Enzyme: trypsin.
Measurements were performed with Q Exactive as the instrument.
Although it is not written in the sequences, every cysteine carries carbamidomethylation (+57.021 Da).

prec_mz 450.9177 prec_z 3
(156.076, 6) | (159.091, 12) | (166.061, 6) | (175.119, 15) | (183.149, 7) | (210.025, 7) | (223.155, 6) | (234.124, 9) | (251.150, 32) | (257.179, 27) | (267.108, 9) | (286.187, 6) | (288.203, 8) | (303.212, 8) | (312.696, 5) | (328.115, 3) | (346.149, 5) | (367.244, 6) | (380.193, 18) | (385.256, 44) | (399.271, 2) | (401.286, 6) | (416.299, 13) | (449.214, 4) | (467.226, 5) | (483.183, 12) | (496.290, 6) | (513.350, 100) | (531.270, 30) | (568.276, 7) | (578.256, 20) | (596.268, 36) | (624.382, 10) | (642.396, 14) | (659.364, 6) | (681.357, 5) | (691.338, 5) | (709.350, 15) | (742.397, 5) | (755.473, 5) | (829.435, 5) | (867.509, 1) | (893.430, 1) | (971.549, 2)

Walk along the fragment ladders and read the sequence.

A precursor at m/z 450.9177 with charge 3+ means a neutral mass of 1349.731 Da.

y ladder as read from the C-terminus, with water plus a proton (19.018) as the base:
y2 303.212: +284.194 = tentatively K + R, order unknown
y3 416.299: +113.087 = L/I
y4 513.350: +97.051 = P
y5 642.396: +129.046 = E
y6 755.473: +113.077 = L/I
y8 971.549: +216.076 = tentatively D + T, or E + S, order unknown
Last y ion to MH+: 379.19 = a gap that this step does not resolve

Reading from the N-terminal end, the b series starts at a proton (1.007):
b2 251.150: +250.143 = tentatively H + L/I, order unknown
b3 380.193: +129.043 = E
b4 467.226: +87.033 = S
b5 596.268: +129.042 = E
b6 709.350: +113.082 = L/I

That gives <250.143>ESELEPL<284.194>; these steps do not settle the rest. Mass does not tell L from I, so L stands for either.

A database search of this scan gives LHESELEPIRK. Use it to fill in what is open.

250.143: LH, 250.143 by calculation
284.194: RK, 284.196 by calculation
Peptide mass: 1349.730 Da (calculated).

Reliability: almost certain, 99%
Fragment annotation: 223.16 is a2 | 251.15 is b2 | 257.18 is y4++ | 267.11 is internal HE | 286.19 is y2-NH3 | 303.21 is y2 | 312.70 is y5-H2O++ | 367.24 is internal PIR | 380.19 is b3 | 399.27 is y3-NH3 | 416.30 is y3 | 449.21 is b4-H2O | 467.23 is b4 | 483.18 is internal HESE | 496.29 is internal EPIR | 513.35 is y4 | 568.28 is a5 | 578.26 is b5-H2O | 596.27 is b5 | 624.38 is y5-H2O | 642.40 is y5 | 681.36 is a6 | 691.34 is b6-H2O | 709.35 is b6 | 755.47 is y6 | 971.55 is y8